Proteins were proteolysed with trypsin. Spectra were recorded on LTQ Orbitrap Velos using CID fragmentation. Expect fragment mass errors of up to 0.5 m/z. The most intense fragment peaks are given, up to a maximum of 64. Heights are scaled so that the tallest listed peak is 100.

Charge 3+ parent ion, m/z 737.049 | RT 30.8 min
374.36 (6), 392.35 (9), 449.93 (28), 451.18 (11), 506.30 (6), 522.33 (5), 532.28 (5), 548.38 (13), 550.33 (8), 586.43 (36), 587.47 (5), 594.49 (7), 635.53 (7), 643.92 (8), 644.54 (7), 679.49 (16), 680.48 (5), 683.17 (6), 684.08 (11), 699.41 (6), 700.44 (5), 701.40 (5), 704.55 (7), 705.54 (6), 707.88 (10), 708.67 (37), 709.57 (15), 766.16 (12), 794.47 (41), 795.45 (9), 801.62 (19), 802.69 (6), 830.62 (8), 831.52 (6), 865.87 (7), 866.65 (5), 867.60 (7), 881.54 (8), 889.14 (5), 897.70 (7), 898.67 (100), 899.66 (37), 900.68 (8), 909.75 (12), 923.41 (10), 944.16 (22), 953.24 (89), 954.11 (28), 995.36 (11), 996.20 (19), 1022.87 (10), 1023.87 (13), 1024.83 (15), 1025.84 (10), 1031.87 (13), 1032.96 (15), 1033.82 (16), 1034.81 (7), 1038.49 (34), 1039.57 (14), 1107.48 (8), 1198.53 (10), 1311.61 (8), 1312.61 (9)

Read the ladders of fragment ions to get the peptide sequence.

The precursor, m/z 737.049 with charge state 3+, has neutral mass 2208.125 Da.

In the y series, reading runs from the C-terminus and begins at water plus a proton (19.018):
y2 548.38: +529.36 = maybe K(+304.21) + P; order not shown
y3 704.55: +156.17 = R
y4 801.62: +97.07 = P
y5 898.67: +97.05 = P
From the last y ion up to MH+: 1310.46 = a gap (residues unknown)

With a proton (1.007) as the starting point, the b ladder from the N-terminus reads:
b1 392.35: +391.34 = S with the terminal +304.21
b3 550.33: +157.98 = maybe A + S, or G + T; order not shown
b4 679.49: +129.16 = E
b5 794.47: +114.98 = D
b6 923.41: +128.94 = E
b7 1038.49: +115.08 = D
b8 1198.53: +160.04 = C(+57.02)
b9 1311.61: +113.08 = L/I

Together the steps give (+304.21)-S[gap 157.98]EDEDC(+57.02)LPPR[gap 529.36], with each open stretch written as its mass. I and L are not distinguished.

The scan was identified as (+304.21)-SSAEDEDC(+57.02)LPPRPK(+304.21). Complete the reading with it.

SA accounts for the 157.98 gap (calc. 158.069).
PK(+304.21) accounts for the 529.36 gap (calc. 529.353).
The peptide's calculated mass is 2208.131 Da.

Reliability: 99%
Ion assignments: y2 (548.38); y3 (704.55); y4 (801.62); y5 (898.67); y5++ (449.93); y7++ (586.43); y8++ (643.92); y9++ (708.67); y10++ (766.16); y11++ (830.62); y12++ (865.87); y13++ (909.75); b1 (392.35); b3 (550.33); b4 (679.49); b5 (794.47); b6 (923.41); b7 (1038.49); b8 (1198.53); b9 (1311.61); y5-NH3 (881.54); y9-H2O++ (699.41); b3-H2O (532.28); a3 (522.33); b4 isotope (680.48); b5 isotope (795.45); y4 isotope (802.69); y5 isotope (899.66); b7 isotope (1039.57)